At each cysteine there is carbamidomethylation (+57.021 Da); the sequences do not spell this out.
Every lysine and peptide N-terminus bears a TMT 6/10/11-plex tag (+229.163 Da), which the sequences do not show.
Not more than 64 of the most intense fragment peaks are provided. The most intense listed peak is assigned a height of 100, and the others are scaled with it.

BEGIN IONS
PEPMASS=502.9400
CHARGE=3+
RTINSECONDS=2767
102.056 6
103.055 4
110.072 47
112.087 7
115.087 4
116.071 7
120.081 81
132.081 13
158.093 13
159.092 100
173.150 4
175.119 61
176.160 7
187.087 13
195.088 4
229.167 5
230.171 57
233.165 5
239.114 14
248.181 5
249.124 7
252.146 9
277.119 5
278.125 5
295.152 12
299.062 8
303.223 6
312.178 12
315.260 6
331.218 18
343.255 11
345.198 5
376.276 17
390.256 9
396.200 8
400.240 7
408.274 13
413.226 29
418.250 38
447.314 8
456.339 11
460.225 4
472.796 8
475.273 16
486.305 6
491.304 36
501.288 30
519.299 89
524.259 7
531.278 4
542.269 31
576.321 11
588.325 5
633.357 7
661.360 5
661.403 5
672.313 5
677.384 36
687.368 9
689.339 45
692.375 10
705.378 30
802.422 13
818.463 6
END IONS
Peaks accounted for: 175.12 y1 | 312.18 y2 | 413.23 y3 | 542.27 y4 | 689.34 y5 | 802.42 y6 | 331.22 b1 | 418.25 b2 | 519.30 b3 | 705.38 b4 | 818.46 b5 | 158.09 y1-NH3 | 295.15 y2-NH3 | 396.20 y3-NH3 | 524.26 y4-H2O | 672.31 y5-NH3 | 400.24 b2-H2O | 501.29 b3-H2O | 687.37 b4-H2O | 303.22 a1 | 390.26 a2 | 491.30 a3 | 677.38 a4 | 239.11 int TH | 249.12 int FE-CO | 277.12 int FE | 102.06 immonium E | 110.07 immonium H | 112.09 immonium R-NH3 | 120.08 immonium F | 159.09 immonium W | 230.17 intact tag
Top hit: TSTWLFETHR (confidence 0.90)
Modified residues: only the fixed ones; Elemental formula: C66[13C]4H104N17[15N]O19; Mass error: +10.1 ppm; Bonds covered: 9 of 9; Protein: Xin actin-binding repeat-containing protein 2 (Xirp2, Q4U4S6); Measured neutral mass: 1505.798 Da; Residues the ladder does not order: none

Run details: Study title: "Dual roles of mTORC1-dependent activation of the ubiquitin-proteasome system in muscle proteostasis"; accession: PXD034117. Species of origin: Mus musculus. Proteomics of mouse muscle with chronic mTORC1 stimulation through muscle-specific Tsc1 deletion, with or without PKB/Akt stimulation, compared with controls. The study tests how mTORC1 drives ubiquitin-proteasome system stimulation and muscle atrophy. Sample details: material: skeletal muscle. The proteins had been digested by trypsin. The experiment used Q Exactive HF as its mass spectrometer.